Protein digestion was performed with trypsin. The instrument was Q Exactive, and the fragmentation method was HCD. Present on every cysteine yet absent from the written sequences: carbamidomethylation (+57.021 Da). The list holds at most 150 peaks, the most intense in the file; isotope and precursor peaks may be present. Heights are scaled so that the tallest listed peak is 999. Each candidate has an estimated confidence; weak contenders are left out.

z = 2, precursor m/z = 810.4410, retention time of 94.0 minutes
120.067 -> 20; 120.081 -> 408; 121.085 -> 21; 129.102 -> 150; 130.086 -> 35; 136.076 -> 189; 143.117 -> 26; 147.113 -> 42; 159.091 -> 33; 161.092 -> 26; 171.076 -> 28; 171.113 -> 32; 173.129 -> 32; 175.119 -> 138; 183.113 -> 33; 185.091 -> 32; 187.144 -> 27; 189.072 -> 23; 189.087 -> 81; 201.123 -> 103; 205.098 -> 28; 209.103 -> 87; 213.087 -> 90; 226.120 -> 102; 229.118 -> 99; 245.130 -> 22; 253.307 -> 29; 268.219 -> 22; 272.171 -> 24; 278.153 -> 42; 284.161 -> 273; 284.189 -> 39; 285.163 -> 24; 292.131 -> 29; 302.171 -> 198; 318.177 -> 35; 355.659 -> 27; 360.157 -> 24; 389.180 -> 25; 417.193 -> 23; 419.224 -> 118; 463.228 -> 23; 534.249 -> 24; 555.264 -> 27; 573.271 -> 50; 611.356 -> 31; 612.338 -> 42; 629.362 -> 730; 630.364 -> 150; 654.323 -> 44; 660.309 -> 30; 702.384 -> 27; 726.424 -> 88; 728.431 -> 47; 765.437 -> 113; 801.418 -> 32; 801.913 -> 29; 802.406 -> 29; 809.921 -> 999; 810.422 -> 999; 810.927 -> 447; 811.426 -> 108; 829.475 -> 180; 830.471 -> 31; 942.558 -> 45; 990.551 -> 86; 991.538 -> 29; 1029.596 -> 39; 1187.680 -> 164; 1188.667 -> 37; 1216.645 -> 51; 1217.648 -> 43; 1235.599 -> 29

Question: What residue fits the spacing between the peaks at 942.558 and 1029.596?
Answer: The observed gap, 87.038, agrees with the residue mass of serine (S), 87.032.

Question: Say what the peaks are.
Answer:
147.113,y1
318.177,y3
419.224,y4
629.362,y6
728.431,y7
829.475,y8
942.558,y9
1029.596,y10
189.087,b2
302.171,b3
129.102,y1-18
130.086,y1-17
611.356,y6-18
612.338,y6-17
171.076,b2-18
284.161,b3-18
573.271,b6-18
660.309,b7-18
161.092,a2
173.129,internal-SL-28
183.113,internal-SL-18
201.123,internal-SL
245.130,internal-LM
285.163,b3-18 M+1
630.364,y6 M+1
830.471,y8 M+1

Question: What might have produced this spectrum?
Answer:
  TSLMGTSLTVPITNGK (very strong)

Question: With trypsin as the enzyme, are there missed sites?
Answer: No missed sites.

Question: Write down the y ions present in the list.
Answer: y1, y3, y4, y6, y7, y8, y9 and y10.

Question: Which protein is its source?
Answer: Uncharacterized protein (NEMVEDRAFT_v1g136349, A7SX60), residues 99 to 114.

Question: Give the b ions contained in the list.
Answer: b2 and b3.